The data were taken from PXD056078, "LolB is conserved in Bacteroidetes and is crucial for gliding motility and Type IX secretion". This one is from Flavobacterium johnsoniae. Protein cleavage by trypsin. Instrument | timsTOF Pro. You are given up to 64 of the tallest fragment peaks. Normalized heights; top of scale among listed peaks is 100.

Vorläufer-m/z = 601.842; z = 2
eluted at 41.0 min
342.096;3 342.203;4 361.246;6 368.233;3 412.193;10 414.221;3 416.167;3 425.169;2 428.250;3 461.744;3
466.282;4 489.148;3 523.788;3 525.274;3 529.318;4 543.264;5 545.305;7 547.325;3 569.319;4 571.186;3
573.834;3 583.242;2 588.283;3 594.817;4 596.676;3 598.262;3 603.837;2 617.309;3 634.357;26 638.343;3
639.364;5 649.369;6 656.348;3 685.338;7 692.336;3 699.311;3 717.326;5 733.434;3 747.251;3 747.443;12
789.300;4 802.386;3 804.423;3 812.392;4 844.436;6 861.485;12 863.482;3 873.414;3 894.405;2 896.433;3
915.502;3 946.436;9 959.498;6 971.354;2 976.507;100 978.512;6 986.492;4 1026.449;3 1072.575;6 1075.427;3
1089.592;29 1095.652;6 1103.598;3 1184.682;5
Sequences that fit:
- IIDNISWTIK [toss-up]
- ILDNISWTIK [toss-up]
These differ only by I and L, which have the same mass.
Measured neutral mass: 1201.669 Da
Labelled peaks, taking the likeliest candidate: {"361.246": "y(3)", "547.325": "y(4)", "634.357": "y(5)", "747.443": "y(6)", "861.485": "y(7)", "976.507": "y(8)", "1089.592": "y(9)", "545.305": "y(9)++", "342.203": "b(3)", "529.318": "y(4)-H2O", "959.498": "y(8)-NH3", "1072.575": "y(9)-NH3", "638.343": "b(6)-H2O"}